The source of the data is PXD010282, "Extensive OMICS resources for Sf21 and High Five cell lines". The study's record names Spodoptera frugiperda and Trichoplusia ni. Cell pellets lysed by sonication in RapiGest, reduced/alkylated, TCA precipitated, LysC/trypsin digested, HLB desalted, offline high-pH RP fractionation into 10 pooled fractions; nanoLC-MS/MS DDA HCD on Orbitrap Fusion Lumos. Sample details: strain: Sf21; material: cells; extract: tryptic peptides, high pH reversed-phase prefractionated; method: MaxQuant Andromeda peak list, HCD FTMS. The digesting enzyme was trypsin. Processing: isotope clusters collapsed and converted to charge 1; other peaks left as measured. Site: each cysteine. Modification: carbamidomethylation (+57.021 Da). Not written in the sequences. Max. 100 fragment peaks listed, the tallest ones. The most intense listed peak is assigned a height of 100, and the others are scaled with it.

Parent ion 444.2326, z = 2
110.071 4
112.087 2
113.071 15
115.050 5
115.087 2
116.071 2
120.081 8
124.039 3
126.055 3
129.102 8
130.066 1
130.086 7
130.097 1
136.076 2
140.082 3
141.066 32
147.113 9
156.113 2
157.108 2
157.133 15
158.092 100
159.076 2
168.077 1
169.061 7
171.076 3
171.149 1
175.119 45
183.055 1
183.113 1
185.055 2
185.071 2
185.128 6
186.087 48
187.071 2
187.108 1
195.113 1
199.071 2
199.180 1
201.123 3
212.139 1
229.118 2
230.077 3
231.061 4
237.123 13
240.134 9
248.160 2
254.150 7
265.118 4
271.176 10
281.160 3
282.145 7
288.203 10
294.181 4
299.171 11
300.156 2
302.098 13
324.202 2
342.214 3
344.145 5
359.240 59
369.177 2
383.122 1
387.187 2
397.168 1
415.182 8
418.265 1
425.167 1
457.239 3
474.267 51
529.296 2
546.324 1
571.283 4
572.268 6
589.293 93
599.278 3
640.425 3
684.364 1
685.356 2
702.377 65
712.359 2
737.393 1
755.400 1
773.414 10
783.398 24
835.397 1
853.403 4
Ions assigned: {"y1 +R": 175.119, "y2 +I": 288.203, "y3 +A": 359.240, "y4 +D": 474.267, "y5 +D": 589.293, "y6 +I": 702.377, "y7 +A": 773.414, "b2 +NA": 186.087, "b3 +I": 299.171, "y1-H2O": 157.108, "y3-NH3": 342.214, "y4-NH3": 457.239, "y5-H2O": 571.283, "y5-NH3": 572.268, "y6-H2O": 684.364, "y6-NH3": 685.356, "y7-H2O": 755.400, "b2-H2O": 168.077, "b2-NH3": 169.061, "b3-H2O": 281.160, "b3-NH3": 282.145, "b4-NH3": 397.168, "a2": 158.092, "a3": 271.176, "internal AI-CO": 157.133, "internal DA-CO": 159.076, "internal AI": 185.128, "internal DA": 187.071, "internal ID-CO": 201.123, "internal ID": 229.118, "internal DD": 231.061, "internal AID": 300.156, "internal DDA": 302.098, "internal IDD": 344.145, "internal AIDD": 415.182, "imm(R-NH3)": 112.087}
Proposed peptide: NAIDDAIR
Confidence: very strong, 99%
Modified residues: none | Chemical formula: C36H62N12O14 | Precursor mass error: -0.2 ppm | Intensity explained: 74% | Bonds covered: 7 of 7 | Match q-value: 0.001 | Observed mass: 886.451 Da